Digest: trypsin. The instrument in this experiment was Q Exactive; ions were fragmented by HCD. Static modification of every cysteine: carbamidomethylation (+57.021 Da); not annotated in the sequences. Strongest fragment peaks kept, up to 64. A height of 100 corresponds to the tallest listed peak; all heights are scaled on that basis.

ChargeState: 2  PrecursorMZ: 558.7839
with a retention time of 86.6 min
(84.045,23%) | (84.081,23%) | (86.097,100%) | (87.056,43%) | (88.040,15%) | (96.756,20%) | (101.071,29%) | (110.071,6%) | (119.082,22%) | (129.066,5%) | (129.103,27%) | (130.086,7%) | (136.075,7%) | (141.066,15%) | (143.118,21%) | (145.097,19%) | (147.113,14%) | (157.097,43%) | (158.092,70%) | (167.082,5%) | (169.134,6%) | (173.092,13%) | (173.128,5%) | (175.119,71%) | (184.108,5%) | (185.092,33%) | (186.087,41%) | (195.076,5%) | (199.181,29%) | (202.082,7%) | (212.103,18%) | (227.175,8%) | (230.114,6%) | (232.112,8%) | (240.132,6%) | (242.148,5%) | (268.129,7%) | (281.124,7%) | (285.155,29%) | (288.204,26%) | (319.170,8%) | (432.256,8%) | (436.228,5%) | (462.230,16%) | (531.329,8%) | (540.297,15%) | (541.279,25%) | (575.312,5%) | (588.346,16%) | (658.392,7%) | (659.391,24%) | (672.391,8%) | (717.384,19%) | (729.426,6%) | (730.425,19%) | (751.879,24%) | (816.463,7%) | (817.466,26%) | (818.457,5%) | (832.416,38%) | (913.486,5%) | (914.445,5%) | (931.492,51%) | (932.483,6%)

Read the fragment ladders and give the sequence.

The precursor at m/z 558.7839 with charge 2+ has a neutral mass of 1115.553 Da.

Start at 19.018 (water plus a proton) and follow the y series from the C-terminus:
y1 175.119: +156.101 = R
y3 319.170: +144.051 = possibly G + S (order not shown)
y4 432.256: +113.086 = L/I
y5 531.329: +99.073 = V
y6 588.346: +57.017 = G
y7 717.384: +129.038 = E
y8 832.416: +115.032 = D
y9 931.492: +99.076 = V
From: last y ion; to: whole peptide (MH+); difference: 185.07 = possibly A + N, or G + Q (order not shown)

Here is the b series, read from the N-terminus and starting from a proton (1.007):
b2 186.087: +185.080 = possibly A + N, or G + Q (order not shown)
b3 285.155: +99.068 = V

Sequence with mass gaps: [185.080]VDEGVL[144.051]R. L stands for leucine or isoleucine, which have the same mass.

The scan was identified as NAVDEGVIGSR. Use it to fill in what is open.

Gap 185.080 -> NA (185.080)
Gap 144.051 -> GS (144.053)
Its calculated mass is 1115.557 Da, and the precursor gives 1115.553.

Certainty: secure
Assigned peaks:
84.045,imm. E-H2O
86.097,imm. L/I
87.056,a1
88.040,imm. D
129.103,GV-CO internal
157.097,GV internal
158.092,a2
175.119,y1
186.087,b2
268.129,b3-NH3
285.155,b3
319.170,y3
432.256,y4
531.329,y5
588.346,y6
717.384,y7
832.416,y8
913.486,y9-H2O
914.445,y9-NH3
931.492,y9